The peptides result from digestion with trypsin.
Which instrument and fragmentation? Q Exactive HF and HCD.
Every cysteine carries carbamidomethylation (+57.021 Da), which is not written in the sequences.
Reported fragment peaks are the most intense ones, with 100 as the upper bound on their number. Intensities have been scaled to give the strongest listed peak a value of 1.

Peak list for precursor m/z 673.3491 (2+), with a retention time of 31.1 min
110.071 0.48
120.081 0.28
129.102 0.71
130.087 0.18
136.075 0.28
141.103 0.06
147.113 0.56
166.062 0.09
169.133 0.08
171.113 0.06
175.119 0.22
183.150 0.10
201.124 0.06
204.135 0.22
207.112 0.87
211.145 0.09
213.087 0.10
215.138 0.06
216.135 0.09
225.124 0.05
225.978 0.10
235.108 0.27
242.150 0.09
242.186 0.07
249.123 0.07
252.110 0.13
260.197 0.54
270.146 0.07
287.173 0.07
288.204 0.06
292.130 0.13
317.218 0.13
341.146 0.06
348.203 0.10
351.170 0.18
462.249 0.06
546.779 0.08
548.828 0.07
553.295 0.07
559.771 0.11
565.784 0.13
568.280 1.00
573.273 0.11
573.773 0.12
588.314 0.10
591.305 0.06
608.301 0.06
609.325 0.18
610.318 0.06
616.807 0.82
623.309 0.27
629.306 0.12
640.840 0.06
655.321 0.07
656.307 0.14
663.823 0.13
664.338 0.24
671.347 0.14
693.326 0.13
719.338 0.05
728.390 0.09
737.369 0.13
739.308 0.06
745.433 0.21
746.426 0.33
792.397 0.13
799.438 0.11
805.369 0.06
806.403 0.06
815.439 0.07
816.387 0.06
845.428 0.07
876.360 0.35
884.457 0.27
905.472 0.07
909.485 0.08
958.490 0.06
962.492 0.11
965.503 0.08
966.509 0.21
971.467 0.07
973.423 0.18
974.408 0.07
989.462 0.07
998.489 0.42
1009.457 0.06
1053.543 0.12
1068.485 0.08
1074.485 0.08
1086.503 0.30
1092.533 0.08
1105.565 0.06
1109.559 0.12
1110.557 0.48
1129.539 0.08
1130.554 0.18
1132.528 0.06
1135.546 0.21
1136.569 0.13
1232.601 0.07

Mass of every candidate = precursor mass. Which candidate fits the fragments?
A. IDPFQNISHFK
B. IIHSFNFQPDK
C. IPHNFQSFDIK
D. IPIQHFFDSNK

C: IPHNFQSFDIK.

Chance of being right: 99%
Explained peaks: [(110.071, "imm(H)"), (120.081, "imm(F)"), (129.102, "y1-18"), (130.087, "y1-17"), (147.113, "y1"), (183.150, "a2"), (211.145, "b2"), (242.186, "y2-18"), (260.197, "y2"), (348.203, "b3"), (462.249, "b4"), (559.771, "y9-17^2+"), (568.280, "y9^2+"), (591.305, "b5-18"), (608.301, "y10-17^2+"), (609.325, "b5"), (616.807, "y10^2+"), (664.338, "precursor-18^2+"), (737.369, "b6"), (806.403, "b7-18"), (884.457, "y7"), (971.467, "b8"), (998.489, "y8"), (1068.485, "b9-18"), (1086.503, "b9"), (1135.546, "y9"), (1232.601, "y10")]